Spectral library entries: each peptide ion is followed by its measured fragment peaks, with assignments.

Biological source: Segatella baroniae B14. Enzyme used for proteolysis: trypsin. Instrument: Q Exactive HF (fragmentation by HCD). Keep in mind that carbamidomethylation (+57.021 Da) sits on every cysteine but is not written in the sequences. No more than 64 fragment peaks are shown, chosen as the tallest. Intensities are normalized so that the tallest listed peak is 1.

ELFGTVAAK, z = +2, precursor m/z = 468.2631
```text
72.082;0.10 (immonium V)
75.056;0.03
84.045;0.18 (immonium E-H2O)
84.081;0.19 (immonium K-NH3)
86.097;0.67 (immonium L/I)
101.072;0.11
101.108;0.02 (immonium K)
102.056;0.07 (a1)
120.081;1.00 (immonium F)
129.066;0.04
129.103;0.31 (y1-H2O)
130.087;0.14 (y1-NH3)
140.082;0.03
141.066;0.06
143.118;0.33 (VA-CO internal)
147.113;0.29 (y1)
158.093;0.03
168.077;0.07
169.061;0.09
171.113;0.05 (VA internal)
177.103;0.02 (FG-CO internal)
183.113;0.02
186.088;0.04
186.124;0.12
187.108;0.04
197.129;0.22
200.140;0.03 (y2-H2O)
201.124;0.04 (y2-NH3)
204.135;0.54
205.098;0.05 (FG internal)
215.139;0.44 (a2)
218.150;0.10 (y2)
225.099;0.02
225.124;0.05 (b2-H2O)
226.082;0.03
229.118;0.03
240.135;0.03
243.109;0.02
243.135;0.10 (b2)
288.135;0.03 (FGT-H2O internal)
289.188;0.13 (y3)
293.162;0.02
300.156;0.03
306.145;0.03 (FGT internal)
310.187;0.04
311.172;0.38
329.182;0.04 (GTVA internal)
338.192;0.08 (y7-H2O++)
339.166;0.10
347.201;0.03 (y7++)
351.203;0.37
382.210;0.02
388.256;0.06 (y4)
450.273;0.12
458.749;0.23
489.305;0.06 (y5)
528.316;0.04 (y6-H2O)
546.326;0.24 (y6)
561.305;0.07
566.295;0.10
579.315;0.18
693.395;0.15 (y7)
749.424;0.03
806.444;0.03
```
Certainty: firm, 99%

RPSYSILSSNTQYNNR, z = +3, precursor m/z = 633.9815
```text
136.076;0.05 (immonium Y)
156.077;0.31
175.119;0.06 (y1)
201.124;0.03 (SI internal)
216.098;0.03 (NT internal)
227.114;0.16
272.136;0.03 (y2-NH3)
276.101;0.08
289.162;0.06 (y2)
358.154;0.05
359.152;0.04
386.178;0.04 (y3-NH3)
402.181;0.06
403.205;0.19 (y3)
407.139;0.04
409.231;0.04 (b7++)
443.742;0.04 (b8-H2O++)
446.208;0.04 (y7-H2O++)
446.701;0.06 (y7-NH3++)
452.748;0.05 (b8++)
478.177;0.04
490.216;0.03 (y8-NH3++)
504.257;0.05 (b4)
549.240;0.04 (y4-NH3)
563.296;0.03 (a5)
566.269;0.61 (y4)
573.278;0.13 (b5-H2O)
591.289;0.39 (b5)
603.809;0.05 (b11++)
615.233;0.04
674.364;0.04
676.380;0.33 (a6)
677.295;0.08 (y5-NH3)
686.362;0.03 (b6-H2O)
694.327;0.39 (y5)
704.373;1.00 (b6)
778.356;0.03
789.461;0.18 (a7)
795.375;0.31 (y6)
817.457;0.45 (b7)
876.501;0.06
886.479;0.10 (b8-H2O)
891.406;0.06 (y7-H2O)
892.395;0.12 (y7-NH3)
904.489;0.22 (b8)
909.418;0.22 (y7)
963.534;0.06
973.513;0.07 (b9-H2O)
978.439;0.07 (y8-H2O)
979.426;0.15 (y8-NH3)
991.520;0.13 (b9)
996.449;0.18 (y8)
1030.433;0.04
1047.463;0.05
1048.453;0.06
1049.440;0.05
1065.474;0.12 (y9-H2O)
1066.458;0.22 (y9-NH3)
1077.563;0.03 (a10)
1083.482;0.28 (y9)
1105.562;0.14 (b10)
1178.587;0.04
1179.548;0.04 (y10-NH3)
1196.568;0.04 (y10)
```
Certainty: firm, 99%

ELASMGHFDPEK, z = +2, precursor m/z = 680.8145
```text
110.072;1.00 (immonium H)
129.103;0.12 (y1-H2O)
130.087;0.15 (y1-NH3)
136.076;0.06
147.113;0.27 (y1)
175.120;0.07
178.134;0.08
186.124;0.11
197.129;0.17
199.108;0.07 (PE-CO internal)
215.139;0.81 (a2)
223.156;0.45
225.123;0.10 (b2-H2O)
227.103;0.17 (PE internal)
243.134;0.29 (b2)
251.151;0.41
258.146;0.10 (y2-H2O)
276.157;0.10 (y2)
296.162;0.07 (b3-H2O)
312.167;0.09
314.171;0.06 (b3)
329.193;0.13
355.199;0.08 (y3-H2O)
365.183;0.10
373.209;1.00 (y3)
383.193;0.11 (b4-H2O)
396.205;0.08
400.162;0.13 (HFD internal)
430.241;0.06
457.184;0.22 (GHFD internal)
488.236;0.12 (y4)
498.221;0.09
498.722;0.09
512.218;0.16
512.720;0.19
524.233;0.11 (y9++)
559.752;0.14 (y10++)
588.224;0.12
600.349;0.10
635.304;0.15 (y5)
671.811;0.09 (parent-H2O++)
675.257;0.21
701.400;0.15
708.313;0.07 (b7-H2O)
726.324;0.06 (b7)
746.294;0.30
772.361;0.13 (y6)
822.354;0.08
829.386;0.34 (y7)
830.419;0.17
831.443;0.11
886.371;0.22
887.373;0.24
894.425;0.10
901.482;0.36
902.480;0.38
960.426;0.15 (y8)
970.410;0.24 (b9-H2O)
988.422;0.23 (b9)
1014.560;0.09
1015.563;0.12
1047.459;0.29 (y9)
1056.544;0.08
1118.496;0.34 (y10)
```
Certainty: firm, 99%

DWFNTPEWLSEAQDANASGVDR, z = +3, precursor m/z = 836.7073
```text
175.119;0.22 (y1)
187.087;0.10
189.087;0.06 (SE-CO internal)
199.107;0.09 (TP internal)
200.102;0.06 (AQ internal)
216.098;0.13 (NT internal)
217.080;0.11 (SE internal)
227.102;0.19 (PE internal)
262.118;0.08 (FN internal)
274.118;0.49 (a2)
284.102;0.16 (b2-H2O)
288.117;0.07 (SEA internal)
290.146;0.12 (y2)
302.113;0.54 (b2)
315.129;0.11 (AQD internal)
363.166;0.12 (FNT internal)
413.182;0.29 (PEW internal)
442.196;0.06 (NTPE internal)
446.234;0.26 (y4)
449.181;0.12 (b3)
507.733;0.08 (y10-H2O++)
526.267;0.15 (PEWL internal)
533.268;0.59 (y5)
595.284;0.06
604.305;0.45 (y6)
646.260;0.08 (b5-H2O)
647.254;0.06
664.272;0.27 (b5)
665.254;0.07
701.311;0.09
718.348;0.64 (y7)
724.329;0.11
742.343;0.08 (PEWLSE internal)
772.359;0.07 (y8-NH3)
789.384;0.81 (y8)
813.384;0.08
872.351;0.06 (b7-H2O)
887.364;0.09
890.365;0.06 (b7)
904.411;1.00 (y9)
914.420;0.08
922.922;0.08 (y17++)
1014.455;0.09 (y10-H2O)
1015.441;0.26 (y10-NH3)
1032.469;0.62 (y10)
1056.460;0.08
1058.443;0.11 (b8-H2O)
1059.393;0.09
1068.464;0.06
1076.445;0.11 (b8)
1086.486;0.10 (y11-NH3)
1103.510;0.52 (y11)
1171.519;0.07 (b9-H2O)
1172.474;0.08
1189.528;0.06 (b9)
1215.532;0.07 (y12-NH3)
1232.551;0.21 (y12)
1301.578;0.08 (y13-H2O)
1302.558;0.13 (y13-NH3)
1319.582;0.58 (y13)
1328.682;0.05
1329.693;0.09
1432.663;0.17 (y14)
1618.750;0.06 (y15)
```
Certainty: firm, 99%